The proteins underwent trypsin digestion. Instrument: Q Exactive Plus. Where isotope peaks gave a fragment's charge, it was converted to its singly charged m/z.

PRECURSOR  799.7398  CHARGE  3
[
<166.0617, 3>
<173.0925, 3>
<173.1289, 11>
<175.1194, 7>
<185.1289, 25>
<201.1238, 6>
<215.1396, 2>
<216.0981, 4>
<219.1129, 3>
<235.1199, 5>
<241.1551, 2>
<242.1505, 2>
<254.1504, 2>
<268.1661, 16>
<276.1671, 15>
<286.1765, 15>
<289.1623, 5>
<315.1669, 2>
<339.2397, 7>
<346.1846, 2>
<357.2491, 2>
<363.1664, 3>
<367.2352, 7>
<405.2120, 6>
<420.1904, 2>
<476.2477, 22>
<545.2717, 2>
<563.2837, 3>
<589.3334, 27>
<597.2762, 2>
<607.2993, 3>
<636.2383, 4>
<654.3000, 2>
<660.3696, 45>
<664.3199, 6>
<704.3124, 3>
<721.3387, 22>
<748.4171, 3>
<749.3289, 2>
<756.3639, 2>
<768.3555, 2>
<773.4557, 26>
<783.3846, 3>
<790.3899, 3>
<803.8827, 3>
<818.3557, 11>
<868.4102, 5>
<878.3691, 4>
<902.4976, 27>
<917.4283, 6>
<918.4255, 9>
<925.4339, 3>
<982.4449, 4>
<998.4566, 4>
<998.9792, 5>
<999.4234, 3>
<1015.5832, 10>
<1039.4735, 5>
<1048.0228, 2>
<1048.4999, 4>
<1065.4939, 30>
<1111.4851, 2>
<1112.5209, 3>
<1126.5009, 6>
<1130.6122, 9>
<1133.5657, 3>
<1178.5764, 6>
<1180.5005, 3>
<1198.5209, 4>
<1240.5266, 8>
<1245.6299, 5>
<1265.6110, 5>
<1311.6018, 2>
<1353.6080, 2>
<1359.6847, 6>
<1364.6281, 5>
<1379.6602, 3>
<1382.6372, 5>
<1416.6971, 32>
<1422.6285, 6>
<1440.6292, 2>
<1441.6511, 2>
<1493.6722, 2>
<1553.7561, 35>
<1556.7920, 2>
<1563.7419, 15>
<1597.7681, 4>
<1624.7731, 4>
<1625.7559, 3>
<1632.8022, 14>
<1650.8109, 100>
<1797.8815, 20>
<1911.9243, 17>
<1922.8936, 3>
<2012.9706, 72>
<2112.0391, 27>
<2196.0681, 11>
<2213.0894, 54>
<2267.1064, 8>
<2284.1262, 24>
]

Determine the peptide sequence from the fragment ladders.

The precursor at m/z 799.7398 with charge 3+ has a neutral mass of 2396.198 Da.

Stepping through the y ions from the C-terminus, beginning from water plus a proton (19.018):
y1 175.1194: +156.1016 = R
y2 276.1671: +101.0477 = T
y3 405.2120: +129.0449 = E
y4 476.2477: +71.0357 = A
y5 589.3334: +113.0857 = L/I
y6 660.3696: +71.0362 = A
y7 773.4557: +113.0861 = L/I
y8 902.4976: +129.0419 = E
y9 1015.5832: +113.0856 = L/I
y10 1130.6122: +115.0290 = D
y11 1245.6299: +115.0177 = D
y12 1359.6847: +114.0548 = N
y13 1416.6971: +57.0124 = G
y14 1553.7561: +137.0590 = H
y15 1650.8109: +97.0548 = P
y16 1797.8815: +147.0706 = F
y17 1911.9243: +114.0428 = N
y18 2012.9706: +101.0463 = T
y19 2112.0391: +99.0685 = V
y20 2213.0894: +101.0503 = T
y21 2284.1262: +71.0368 = A
What is left from the last y ion to MH+: 113.08 = L/I

b series (read from the N-terminus; start 1.007, a proton):
b2 185.1289: +184.1216 = perhaps A + L/I (order unknown)
b3 286.1765: +101.0476 = T
b ion 1382.6372: +1096.4607 = an unassigned stretch
b ion 1624.7731: +242.1359 = perhaps E + L/I, or K + N (order unknown)

The match is the peptide IATVTNFPHGNDDIEIALAETR. Its calculated mass is 2396.197 Da. These steps cannot tell L from I.

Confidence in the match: 99%
Interpreted peaks: 175.1194 is y1+ +R | 276.1671 is y2+ +T | 405.2120 is y3+ +E | 476.2477 is y4+ +A | 589.3334 is y5+ +L | 660.3696 is y6+ +A | 773.4557 is y7+ +I | 902.4976 is y8+ +E | 1015.5832 is y9+ +I | 1130.6122 is y10+ +D | 1245.6299 is y11+ +D | 1359.6847 is y12+ +N | 1416.6971 is y13+ +G | 1553.7561 is y14+ +H | 1650.8109 is y15+ +P | 1797.8815 is y16+ +F | 1911.9243 is y17+ +N | 2012.9706 is y18+ +T | 2112.0391 is y19+ +V | 2213.0894 is y20+ +T | 2284.1262 is y21+ +A | 185.1289 is b2+ +IA | 286.1765 is b3+ +T | 1382.6372 is b13+ | 1624.7731 is b15+ +IE | 1632.8022 is y15-H2O+ | 2196.0681 is y20-NH3+ | 2267.1064 is y21-NH3+ | 1133.5657 is y21-H2O++ | 268.1661 is b3-H2O+ | 367.2352 is b4-H2O+ | 1364.6281 is b13-H2O+ | 803.8827 is b15-H2O++ | 173.0925 is int. AT | 173.1289 is int. TV-CO | 201.1238 is int. TV | 216.0981 is int. TN | 235.1199 is int. PH | 315.1669 is int. VTN | 363.1664 is int. TNF | 636.2383 is int. PHGNDD